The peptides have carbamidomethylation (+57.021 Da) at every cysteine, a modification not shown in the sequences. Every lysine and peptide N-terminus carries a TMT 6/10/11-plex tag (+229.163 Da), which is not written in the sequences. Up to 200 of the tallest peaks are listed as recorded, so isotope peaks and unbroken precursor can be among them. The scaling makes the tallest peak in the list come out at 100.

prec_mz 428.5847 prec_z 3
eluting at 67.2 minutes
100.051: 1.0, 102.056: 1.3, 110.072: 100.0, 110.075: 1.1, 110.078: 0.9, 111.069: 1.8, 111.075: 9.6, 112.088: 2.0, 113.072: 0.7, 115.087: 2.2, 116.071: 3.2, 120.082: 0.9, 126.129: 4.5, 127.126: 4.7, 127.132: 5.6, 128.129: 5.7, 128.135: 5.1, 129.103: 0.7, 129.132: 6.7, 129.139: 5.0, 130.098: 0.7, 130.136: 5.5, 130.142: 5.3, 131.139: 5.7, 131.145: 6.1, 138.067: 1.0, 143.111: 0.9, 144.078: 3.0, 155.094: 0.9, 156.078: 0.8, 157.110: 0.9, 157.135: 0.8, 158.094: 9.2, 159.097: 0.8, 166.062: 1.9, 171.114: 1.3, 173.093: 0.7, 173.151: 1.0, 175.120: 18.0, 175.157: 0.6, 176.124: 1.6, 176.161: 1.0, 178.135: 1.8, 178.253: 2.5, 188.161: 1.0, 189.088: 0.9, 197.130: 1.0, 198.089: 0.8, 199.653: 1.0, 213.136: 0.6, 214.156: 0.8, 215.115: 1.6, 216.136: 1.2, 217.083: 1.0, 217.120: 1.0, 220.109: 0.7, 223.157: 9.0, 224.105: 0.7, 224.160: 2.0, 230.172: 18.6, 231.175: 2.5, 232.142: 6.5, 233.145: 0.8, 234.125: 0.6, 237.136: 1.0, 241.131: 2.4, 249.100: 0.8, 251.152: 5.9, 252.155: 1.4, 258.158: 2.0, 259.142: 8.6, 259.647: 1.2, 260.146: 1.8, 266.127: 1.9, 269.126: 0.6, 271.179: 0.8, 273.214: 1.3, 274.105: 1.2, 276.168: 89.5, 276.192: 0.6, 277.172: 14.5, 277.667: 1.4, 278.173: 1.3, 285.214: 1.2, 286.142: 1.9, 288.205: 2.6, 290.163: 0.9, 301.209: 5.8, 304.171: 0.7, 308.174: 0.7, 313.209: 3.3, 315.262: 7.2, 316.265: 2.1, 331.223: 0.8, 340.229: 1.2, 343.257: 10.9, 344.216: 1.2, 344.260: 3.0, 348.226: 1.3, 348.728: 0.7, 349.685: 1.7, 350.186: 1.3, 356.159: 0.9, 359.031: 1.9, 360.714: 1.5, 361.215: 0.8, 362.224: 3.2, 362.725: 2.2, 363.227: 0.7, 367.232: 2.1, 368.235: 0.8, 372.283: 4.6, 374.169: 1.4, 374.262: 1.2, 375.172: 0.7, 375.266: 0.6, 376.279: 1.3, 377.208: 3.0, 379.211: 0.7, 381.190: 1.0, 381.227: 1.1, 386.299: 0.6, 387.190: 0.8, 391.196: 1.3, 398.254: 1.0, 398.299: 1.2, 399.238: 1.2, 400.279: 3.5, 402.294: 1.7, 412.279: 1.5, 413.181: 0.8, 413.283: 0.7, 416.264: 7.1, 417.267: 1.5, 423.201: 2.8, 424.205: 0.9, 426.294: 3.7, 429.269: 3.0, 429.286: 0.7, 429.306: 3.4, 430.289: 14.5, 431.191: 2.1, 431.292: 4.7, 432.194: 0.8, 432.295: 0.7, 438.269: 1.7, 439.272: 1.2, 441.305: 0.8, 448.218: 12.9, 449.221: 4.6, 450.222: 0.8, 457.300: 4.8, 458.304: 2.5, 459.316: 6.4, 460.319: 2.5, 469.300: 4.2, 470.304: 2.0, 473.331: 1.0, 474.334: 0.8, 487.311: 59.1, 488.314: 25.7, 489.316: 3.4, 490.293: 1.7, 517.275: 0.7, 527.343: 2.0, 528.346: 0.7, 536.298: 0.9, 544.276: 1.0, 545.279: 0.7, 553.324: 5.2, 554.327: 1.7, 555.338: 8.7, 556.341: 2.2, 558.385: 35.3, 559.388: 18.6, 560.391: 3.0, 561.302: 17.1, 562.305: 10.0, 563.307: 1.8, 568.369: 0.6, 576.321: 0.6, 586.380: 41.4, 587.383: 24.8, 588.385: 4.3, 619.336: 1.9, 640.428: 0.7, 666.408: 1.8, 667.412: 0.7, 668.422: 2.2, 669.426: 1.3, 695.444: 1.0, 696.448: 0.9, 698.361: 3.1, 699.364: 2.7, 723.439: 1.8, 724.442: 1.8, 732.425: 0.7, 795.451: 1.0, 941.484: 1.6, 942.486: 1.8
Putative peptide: ISGVHLGDTR, 99%
PTMs: only the fixed ones
Calculated mass: 1282.7196 Da
Matched intensity: 80%
Bond coverage: 9 of 9
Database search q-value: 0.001
Protein match: Prokaryotic membrane lipoprotein lipid attachment site profile (Dhaf_2543, B8FUF6)
Organism: Desulfitobacterium hafniense
Neutral mass: 1282.732 Da
Specificity: one end was not made by the enzyme
Stretches of unproven order: none
Fragment ions: imm. H = 110.072, imm. R-NH3 = 112.088, reporter = 126.129, reporter = 127.126, reporter = 127.132, reporter = 128.129, reporter = 128.135, reporter = 129.132, reporter = 129.139, reporter = 130.136, reporter = 130.142, reporter = 131.139, reporter = 131.145, y1-H2O = 157.110, y1-NH3 = 158.094, y1-NH3 iso1 = 159.097, internal-LG = 171.114, y1 = 175.120, y1 iso1 = 176.124, internal-DT-CO = 189.088, internal-DT = 217.083, internal-HL-CO = 223.157, internal-HL-CO iso1 = 224.160, tag ion = 230.172, tag ion iso1 = 231.175, internal-VH = 237.136, internal-HL = 251.152, internal-HL iso1 = 252.155, y2-H2O = 258.158, y2-NH3 = 259.142, y2-NH3 iso1 = 260.146, internal-GDT = 274.105, y2 = 276.168, y2 iso1 = 277.172, y2 iso2 = 278.173, internal-LGD = 286.142, internal-HLG = 308.174, a1 = 315.262, a1 iso1 = 316.265, b1 = 343.257, b1 iso1 = 344.260, y6²⁺ = 349.685, y6²⁺ iso1 = 350.186, b5²⁺ = 362.224, b5²⁺ iso1 = 362.725, b5²⁺ iso2 = 363.227, y3-NH3 = 374.169, y3-NH3 iso1 = 375.172, internal-SGVH = 381.190, internal-LGDT = 387.190, y3 = 391.196, a2 = 402.294, b2-H2O = 412.279, b2-H2O iso1 = 413.283, internal-HLGD = 423.201, internal-HLGD iso1 = 424.205, b2 = 430.289, y4-NH3 = 431.191, b2 iso1 = 431.292, y4-NH3 iso1 = 432.194, b2 iso2 = 432.295, b7-H2O²⁺ = 438.269, y4 = 448.218, y4 iso1 = 449.221, y4 iso2 = 450.222, a3 = 459.316, a3 iso1 = 460.319, b3-H2O = 469.300, b3-H2O iso1 = 470.304, b3 = 487.311, b3 iso1 = 488.314, b3 iso2 = 489.316, y5-NH3 = 544.276, y5-NH3 iso1 = 545.279, a4 = 558.385, a4 iso1 = 559.388, a4 iso2 = 560.391, y5 = 561.302, y5 iso1 = 562.305, y5 iso2 = 563.307, b4-H2O = 568.369, b4 = 586.380, b4 iso1 = 587.383, b4 iso2 = 588.385, a5 = 695.444, a5 iso1 = 696.448, y6 = 698.361, y6 iso1 = 699.364, b5 = 723.439, y9 = 941.484, y9 iso1 = 942.486

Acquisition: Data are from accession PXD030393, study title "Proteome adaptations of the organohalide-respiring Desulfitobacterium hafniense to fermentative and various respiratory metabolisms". Derived from Desulfitobacterium hafniense DCB-2. The sample: strain: DCB-2; material: cells; extract: OFF-Gel peptide fraction; fraction: 09. Digestion protease: trypsin. Peptides were fragmented with HCD and the spectra were recorded on Orbitrap Fusion Lumos.